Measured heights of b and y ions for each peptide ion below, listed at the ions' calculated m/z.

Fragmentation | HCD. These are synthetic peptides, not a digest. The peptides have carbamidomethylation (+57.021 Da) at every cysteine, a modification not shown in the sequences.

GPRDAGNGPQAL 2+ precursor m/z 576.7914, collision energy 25
132.102 4 y1
203.139 18 y2
311.183 2 b3
331.198 1 y3
363.170 2 b8²⁺
411.696 24 b9²⁺
426.210 2 b4
428.250 13 y4
475.726 71 b10²⁺
485.272 9 y5
497.247 19 b5
511.244 100 b11²⁺
554.268 6 b6
599.315 2 y6
656.336 3 y7
668.311 26 b7
725.333 31 b8
822.385 2 b9
842.400 1 y9
950.444 24 b10
1021.481 4 b11

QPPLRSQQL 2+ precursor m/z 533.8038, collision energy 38
132.102 7 y1
260.160 2 y2
404.227 3 b7²⁺
421.248 1 y7²⁺
468.257 8 b8²⁺
469.775 2 y8²⁺
631.352 7 y5
679.389 6 b6
744.436 5 y6
807.447 8 b7
841.489 100 y7
938.542 2 y8

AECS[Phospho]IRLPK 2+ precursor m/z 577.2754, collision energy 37
147.113 80 y1
201.087 75 b2
244.166 100 y2
357.250 14 y3
513.351 49 y4
626.435 35 y5
797.301 15 b6
910.385 10 b7

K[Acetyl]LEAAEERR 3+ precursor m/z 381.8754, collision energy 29
166.114 7 y2²⁺
175.119 10 y1
230.635 14 y3²⁺
284.197 4 b2
330.675 5 y5²⁺
331.220 7 y2
366.193 32 y6²⁺
413.239 2 b3
430.715 100 y7²⁺
460.263 2 y3
487.257 88 y8²⁺
589.305 1 y4
660.342 2 y5
731.379 2 y6

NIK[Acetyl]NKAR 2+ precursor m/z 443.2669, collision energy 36
175.119 24 y1
228.134 3 b2
246.156 13 y2
329.703 23 y5²⁺
374.251 8 y3
386.245 21 y6²⁺
398.240 2 b3
488.294 43 y4
658.399 100 y5
771.484 8 y6

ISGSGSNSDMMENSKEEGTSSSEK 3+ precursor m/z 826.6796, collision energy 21
201.123 26 b2
258.145 3 b3
345.177 9 b4
402.198 3 b5
603.273 2 b7
641.792 3 y12²⁺
706.313 5 y13²⁺
771.833 5 y14²⁺
805.332 6 b9
837.353 10 y15²⁺
894.867 12 y16²⁺
938.383 12 y17²⁺
953.406 5 y9
995.404 20 y18²⁺
1038.920 20 y19²⁺
1058.426 3 b21²⁺
1067.413 48 b11
1110.947 25 y21²⁺
1139.458 100 y22²⁺
1182.974 68 y23²⁺

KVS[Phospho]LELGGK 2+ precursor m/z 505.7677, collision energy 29
147.113 84 y1
204.134 52 y2
228.171 74 b2
261.156 100 y3
374.240 100 y4
395.169 6 b3
441.720 10 y8²⁺
503.282 45 y5
616.366 81 y6
637.296 29 b5
750.380 13 b6
783.365 77 y7
864.423 13 b8
882.433 32 y8

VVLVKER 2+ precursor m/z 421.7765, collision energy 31
175.119 13 y1
199.144 34 b2
266.166 4 y4²⁺
304.162 4 y2
312.228 7 b3
322.708 31 y5²⁺
372.242 21 y6²⁺
432.257 32 y3
531.325 44 y4
644.409 100 y5
743.477 11 y6

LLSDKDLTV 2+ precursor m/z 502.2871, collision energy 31
118.086 23 y1
219.134 20 y2
227.175 39 b2
314.207 3 b3
429.234 3 b4
557.329 3 b5
575.340 10 y5
672.356 25 b6
690.367 8 y6
777.399 100 y7
785.440 14 b7
886.488 7 b8
890.483 20 y8

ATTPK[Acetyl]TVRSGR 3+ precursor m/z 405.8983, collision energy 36
173.092 8 b2
175.119 7 y1
232.140 2 y2
287.675 2 y5²⁺
319.172 8 y3
338.198 13 y6²⁺
423.251 31 y7²⁺
471.778 100 y8²⁺
475.274 1 y4
522.301 18 y9²⁺
572.825 3 y10²⁺
675.390 2 y6

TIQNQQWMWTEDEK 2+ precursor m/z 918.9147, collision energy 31
147.113 14 y1
215.139 34 b2
276.155 34 y2
343.198 26 b3
391.182 33 y3
457.241 10 b4
520.225 33 y4
585.299 16 b5
621.273 93 y5
713.358 11 b6
807.352 98 y6
811.849 12 y12²⁺
899.437 4 b7
938.392 87 y7
1030.477 3 b8
1124.472 100 y8
1216.557 2 b9
1252.530 45 y9
1380.589 20 y10
1494.632 40 y11
1622.690 12 y12

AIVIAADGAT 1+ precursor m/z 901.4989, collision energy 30
120.066 2 y1
185.128 29 b2
284.197 100 b3
397.281 28 b4
434.188 4 y5
468.318 22 b5
505.225 5 y6
539.355 4 b6
618.309 3 y7
654.382 2 b7
711.404 6 b8